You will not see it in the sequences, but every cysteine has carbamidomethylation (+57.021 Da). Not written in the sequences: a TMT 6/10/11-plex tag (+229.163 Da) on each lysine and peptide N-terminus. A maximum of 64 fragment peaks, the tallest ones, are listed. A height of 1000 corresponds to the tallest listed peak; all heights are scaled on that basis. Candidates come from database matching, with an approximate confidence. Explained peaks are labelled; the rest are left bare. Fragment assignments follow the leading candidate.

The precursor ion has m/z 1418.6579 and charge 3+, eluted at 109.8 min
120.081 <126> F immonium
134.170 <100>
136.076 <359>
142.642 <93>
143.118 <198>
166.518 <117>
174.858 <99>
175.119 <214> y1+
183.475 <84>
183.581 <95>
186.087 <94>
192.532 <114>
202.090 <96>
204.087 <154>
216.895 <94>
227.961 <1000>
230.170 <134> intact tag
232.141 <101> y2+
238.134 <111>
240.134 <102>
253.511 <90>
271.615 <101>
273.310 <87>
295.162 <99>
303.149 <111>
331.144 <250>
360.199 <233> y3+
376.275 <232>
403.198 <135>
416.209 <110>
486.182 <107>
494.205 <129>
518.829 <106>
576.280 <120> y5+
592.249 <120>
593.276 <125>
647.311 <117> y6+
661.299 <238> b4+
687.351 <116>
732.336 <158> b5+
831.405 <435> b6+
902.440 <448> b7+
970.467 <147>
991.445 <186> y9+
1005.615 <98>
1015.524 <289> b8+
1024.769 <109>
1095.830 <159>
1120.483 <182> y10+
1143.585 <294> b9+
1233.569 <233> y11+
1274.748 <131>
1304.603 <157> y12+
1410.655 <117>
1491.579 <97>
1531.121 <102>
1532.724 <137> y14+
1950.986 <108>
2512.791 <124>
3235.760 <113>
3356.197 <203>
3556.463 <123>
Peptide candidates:
1) SDNDAVALQGIEFWSNVCDEEIDLAIESQEATDQGR (90%)
Modifications: only the fixed ones; Formula: C176[13C]4H278N47[15N]O69S; Precursor error: -0.6 ppm; Bond coverage: 16 of 35; Measured neutral mass: 4252.952 Da; Order taken from the database: S1-D4, G10-I22, D23-L24, S28-E30, T32-D33

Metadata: The sample under study is from Drosophila melanogaster. Protease for the digest: trypsin. Which instrument and fragmentation? Orbitrap Fusion and HCD.